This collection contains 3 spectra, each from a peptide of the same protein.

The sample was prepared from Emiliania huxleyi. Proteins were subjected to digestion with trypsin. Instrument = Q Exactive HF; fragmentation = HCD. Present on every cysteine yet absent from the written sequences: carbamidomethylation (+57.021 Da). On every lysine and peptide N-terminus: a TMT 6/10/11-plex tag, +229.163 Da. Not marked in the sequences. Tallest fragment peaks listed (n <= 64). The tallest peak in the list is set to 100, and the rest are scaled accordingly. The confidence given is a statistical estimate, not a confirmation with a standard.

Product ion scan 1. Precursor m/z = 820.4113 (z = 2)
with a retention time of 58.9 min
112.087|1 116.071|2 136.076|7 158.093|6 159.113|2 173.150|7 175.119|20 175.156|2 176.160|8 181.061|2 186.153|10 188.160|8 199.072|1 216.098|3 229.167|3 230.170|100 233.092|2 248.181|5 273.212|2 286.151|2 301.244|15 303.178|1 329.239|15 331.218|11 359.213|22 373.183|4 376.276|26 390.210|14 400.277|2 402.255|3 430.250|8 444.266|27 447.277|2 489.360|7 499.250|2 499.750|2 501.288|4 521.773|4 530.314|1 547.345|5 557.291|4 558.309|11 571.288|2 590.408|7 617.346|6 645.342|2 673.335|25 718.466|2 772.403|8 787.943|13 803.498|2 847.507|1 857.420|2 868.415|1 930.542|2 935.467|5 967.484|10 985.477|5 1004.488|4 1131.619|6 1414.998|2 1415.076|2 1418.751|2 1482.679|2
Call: EAQDVYSVESQR (prob. 99%)
Fragment annotation:
175.119 y1
303.178 y2
390.210 y3
868.415 y7
967.484 y8
359.213 b1
430.250 b2
558.309 b3
673.335 b4
772.403 b5
935.467 b6
158.093 y1-17
286.151 y2-17
373.183 y3-17
1004.488 b7-18
331.218 a1
402.255 a2
530.314 a3
112.087 Imm-R-17
136.076 Imm-Y
230.170 tag ion
Further peaks fit a co-eluting peptide: VDGGSM(+15.99)EQTLK/2 at m/z 819.94, with y1 376.276, b2 444.266, y2 489.360, b3 501.288, y3 590.408, b5 645.342, y4 718.466, y5 847.507

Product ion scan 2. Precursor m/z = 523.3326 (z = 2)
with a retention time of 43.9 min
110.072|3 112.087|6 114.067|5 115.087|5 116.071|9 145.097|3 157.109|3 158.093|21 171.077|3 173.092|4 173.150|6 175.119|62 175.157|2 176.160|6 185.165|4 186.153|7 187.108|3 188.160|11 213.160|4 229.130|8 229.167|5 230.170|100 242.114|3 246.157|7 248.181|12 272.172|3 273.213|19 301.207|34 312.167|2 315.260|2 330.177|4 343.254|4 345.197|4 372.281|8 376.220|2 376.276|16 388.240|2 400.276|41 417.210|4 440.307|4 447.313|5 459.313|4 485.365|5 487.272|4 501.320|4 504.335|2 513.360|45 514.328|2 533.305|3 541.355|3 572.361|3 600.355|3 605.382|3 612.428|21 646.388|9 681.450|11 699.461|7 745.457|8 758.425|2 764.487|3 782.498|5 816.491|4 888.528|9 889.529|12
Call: AVIVSTAR (prob. 99%)
Fragment annotation:
175.119 y1
246.157 y2
533.305 y5
646.388 y6
745.457 y7
301.207 b1
400.276 b2
513.360 b3
612.428 b4
699.461 b5
157.109 y1-18
158.093 y1-17
229.130 y2-17
330.177 y3-17
417.210 y4-17
681.450 b5-18
782.498 b6-18
273.213 a1
372.281 a2
485.365 a3
514.328 precursor-18(2+)
145.097 internal-TA-28
173.092 internal-TA
185.165 internal-VI-28
187.108 internal-VS
213.160 internal-VI
112.087 Imm-R-17
230.170 tag ion

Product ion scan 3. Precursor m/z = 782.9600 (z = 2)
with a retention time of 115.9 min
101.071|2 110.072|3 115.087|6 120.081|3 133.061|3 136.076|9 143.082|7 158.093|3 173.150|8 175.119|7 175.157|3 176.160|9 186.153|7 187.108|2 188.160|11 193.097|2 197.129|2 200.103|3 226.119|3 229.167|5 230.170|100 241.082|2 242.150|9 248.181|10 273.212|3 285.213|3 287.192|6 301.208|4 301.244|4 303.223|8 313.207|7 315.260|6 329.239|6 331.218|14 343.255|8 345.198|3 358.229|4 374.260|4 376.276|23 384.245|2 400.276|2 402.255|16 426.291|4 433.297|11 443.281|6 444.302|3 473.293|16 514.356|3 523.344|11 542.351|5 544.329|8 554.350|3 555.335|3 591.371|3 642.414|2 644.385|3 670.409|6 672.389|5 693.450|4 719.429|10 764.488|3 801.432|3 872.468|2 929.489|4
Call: TAAAQEAGLFK (prob. 99%)
Fragment annotation:
376.276 y1
523.344 y2
693.450 y4
764.488 y5
331.218 b1
402.255 b2
473.293 b3
544.329 b4
672.389 b5
801.432 b6
872.468 b7
929.489 b8
384.245 b2-18
303.223 a1
374.260 a2
242.150 internal-AGL
101.071 Imm-Q
120.081 Imm-F
230.170 tag ion

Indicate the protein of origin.
acetyl-CoA C-acyltransferase (EMIHUDRAFT_435400, R1ENS0).

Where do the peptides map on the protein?
AVIVSTAR (5-12), EAQDVYSVESQR (165-176), TAAAQEAGLFK (178-188).

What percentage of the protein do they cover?
They account for 31 of the protein's 397 residues (8%).